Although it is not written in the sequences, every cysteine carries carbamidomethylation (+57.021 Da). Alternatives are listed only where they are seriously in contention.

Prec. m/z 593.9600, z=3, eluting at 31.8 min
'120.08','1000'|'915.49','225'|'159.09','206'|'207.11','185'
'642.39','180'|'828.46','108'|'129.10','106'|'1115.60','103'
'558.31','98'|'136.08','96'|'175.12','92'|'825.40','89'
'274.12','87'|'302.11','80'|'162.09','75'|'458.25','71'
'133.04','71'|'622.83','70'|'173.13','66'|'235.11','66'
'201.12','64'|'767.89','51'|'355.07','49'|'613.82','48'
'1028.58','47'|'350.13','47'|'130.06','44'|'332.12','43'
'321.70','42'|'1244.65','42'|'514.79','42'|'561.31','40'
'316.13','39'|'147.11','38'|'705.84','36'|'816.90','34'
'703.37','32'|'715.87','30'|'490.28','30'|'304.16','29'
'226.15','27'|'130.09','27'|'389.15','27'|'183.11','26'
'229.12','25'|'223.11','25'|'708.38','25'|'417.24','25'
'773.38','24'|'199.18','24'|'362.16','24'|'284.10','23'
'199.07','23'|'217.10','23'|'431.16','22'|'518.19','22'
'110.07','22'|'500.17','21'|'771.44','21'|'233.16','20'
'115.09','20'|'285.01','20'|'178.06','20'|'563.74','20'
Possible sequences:
1) FSDWESLSGEPKLER (prob. 90%)
Modified residues: none | Chemical formula: C79H118N20O27 | Calculated mass: 1778.8475 Da | Cleavages seen: 13 of 14 | From protein: Low-density lipoprotein receptor-related protein 2 (LRP2, P98164) | Location: 526-540 | Taxon: Homo sapiens | Observed mass: 1778.858 Da | Order taken from the database: P11-K12
Peak annotations:
120.08,imm(F)
159.09,imm(W)
173.13,int SL-CO
175.12,y(1)
183.11,int SL-H2O
201.12,int SL
207.11,a(2)
217.10,b(2)-H2O
226.15,int PK
235.11,b(2)
274.12,int DW-CO
302.11,int DW
304.16,y(2)
316.13,int WE
321.70,y(5) 2+
332.12,b(3)-H2O
350.13,b(3)
389.15,int SDW
417.24,y(3)
431.16,int DWE
458.25,y(8) 2+
514.79,y(9) 2+
518.19,int SDWE
558.31,y(10) 2+
613.82,y(11)-H2O 2+
622.83,y(11) 2+
642.39,y(5)
715.87,y(12) 2+
771.44,y(6)
773.38,y(13) 2+
816.90,y(14) 2+
828.46,y(7)
915.49,y(8)
1028.58,y(9)
1115.60,y(10)
1244.65,y(11)

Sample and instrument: The sample derives from Homo sapiens. Recorded for this sample: material: urine; clinical group: healthy; extract: protein fraction (ultrafiltration retentate, digested); fraction: fraction 6; method: LC-MS/MS, Q Exactive. Spectra were acquired by HCD fragmentation.